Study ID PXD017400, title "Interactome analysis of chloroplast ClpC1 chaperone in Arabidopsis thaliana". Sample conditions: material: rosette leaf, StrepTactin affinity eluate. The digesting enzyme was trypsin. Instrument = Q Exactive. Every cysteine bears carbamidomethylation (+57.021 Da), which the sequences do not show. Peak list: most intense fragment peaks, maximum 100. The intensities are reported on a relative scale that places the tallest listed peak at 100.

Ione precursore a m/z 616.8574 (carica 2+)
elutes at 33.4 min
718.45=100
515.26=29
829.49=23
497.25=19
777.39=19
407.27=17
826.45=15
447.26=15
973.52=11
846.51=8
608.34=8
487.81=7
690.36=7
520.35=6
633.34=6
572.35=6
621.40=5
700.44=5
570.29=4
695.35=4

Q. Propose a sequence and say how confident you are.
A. (pyro)-QFKQPTIFLK 0.99

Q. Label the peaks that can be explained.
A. [(407.27, "y3"), (487.81, "y8(2+)"), (515.26, "b4"), (520.35, "y4"), (572.35, "PTIFL internal"), (608.34, "precursor-17(2+)"), (621.40, "y5"), (695.35, "b6-18"), (700.44, "y6-18"), (718.45, "y6"), (826.45, "b7"), (829.49, "y7-17"), (846.51, "y7"), (973.52, "b8")]

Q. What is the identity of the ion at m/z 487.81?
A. m/z 487.81 is labelled y8(2+), which refers to the last 8 residues (KQPTIFLK), charge 2+.

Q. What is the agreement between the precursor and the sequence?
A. Theory gives m/z 616.8555; the error is then +3.0 ppm.

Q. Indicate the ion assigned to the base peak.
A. The ion at m/z 718.45 is y6, corresponding to the last 6 residues (PTIFLK), charge 1+.